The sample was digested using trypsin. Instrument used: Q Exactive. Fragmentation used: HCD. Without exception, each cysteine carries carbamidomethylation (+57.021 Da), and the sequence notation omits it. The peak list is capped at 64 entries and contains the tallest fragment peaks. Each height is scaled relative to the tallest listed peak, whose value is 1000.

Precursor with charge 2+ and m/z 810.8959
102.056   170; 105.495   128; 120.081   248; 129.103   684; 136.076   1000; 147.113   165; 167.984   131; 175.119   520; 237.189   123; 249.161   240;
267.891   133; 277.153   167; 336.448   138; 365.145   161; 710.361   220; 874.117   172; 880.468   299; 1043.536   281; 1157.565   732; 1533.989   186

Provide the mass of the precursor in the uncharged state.
The value is 1619.777 Da, the product of (m/z − 1.00728) and 2.

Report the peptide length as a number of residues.
The peptide is 13 residues long.

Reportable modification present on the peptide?
No, nothing to report.

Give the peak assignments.
y1 (175.119), y5 (710.361), y7 (880.468), y8 (1043.536), y9 (1157.565), b3 (365.145), immonium Y (136.076)

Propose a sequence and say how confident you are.
YSNVNYAVQYMIR - very high